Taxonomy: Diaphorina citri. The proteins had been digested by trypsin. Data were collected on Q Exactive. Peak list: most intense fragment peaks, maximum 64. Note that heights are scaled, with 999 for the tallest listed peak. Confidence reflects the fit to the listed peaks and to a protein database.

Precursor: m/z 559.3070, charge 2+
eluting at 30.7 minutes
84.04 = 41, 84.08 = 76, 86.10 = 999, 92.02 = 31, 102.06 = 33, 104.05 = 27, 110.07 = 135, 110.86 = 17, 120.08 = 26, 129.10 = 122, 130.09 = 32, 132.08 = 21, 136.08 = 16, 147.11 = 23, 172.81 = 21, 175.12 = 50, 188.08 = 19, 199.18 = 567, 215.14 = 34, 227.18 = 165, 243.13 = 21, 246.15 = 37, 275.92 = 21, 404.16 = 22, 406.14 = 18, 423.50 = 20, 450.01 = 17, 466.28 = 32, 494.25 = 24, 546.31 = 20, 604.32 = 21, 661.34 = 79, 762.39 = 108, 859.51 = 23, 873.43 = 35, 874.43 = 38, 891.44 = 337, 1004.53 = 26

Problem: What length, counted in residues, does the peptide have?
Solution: Its length is 10 residues.

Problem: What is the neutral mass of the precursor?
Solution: 1116.599 Da, which is the difference m/z − 1.00728 multiplied by 2.

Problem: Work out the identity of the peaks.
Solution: imm(E-H2O) = 84.04 | imm(L/I) = 86.10 | imm(E) = 102.06 | imm(M) = 104.05 | y1 = 175.12 | a2 = 199.18 | IE-CO internal = 215.14 | b2 = 227.18 | IE internal = 243.13 | y2 = 246.15 | TGMN internal = 404.16 | y9-NH3^2 = 494.25 | y5 = 604.32 | y6 = 661.34 | y7 = 762.39 | y8-H2O = 873.43 | y8-H2O 13C = 874.43 | y8 = 891.44

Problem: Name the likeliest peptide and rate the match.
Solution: IIETGMNIAR
Certainty: 99%

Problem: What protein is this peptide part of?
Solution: pyruvate kinase (LOC103517402, A0A3Q0J9Y8), residues 107 to 116.

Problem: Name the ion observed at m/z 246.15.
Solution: The identity of the m/z 246.15 peak is y2: the last 2 residues (AR), charge 1+.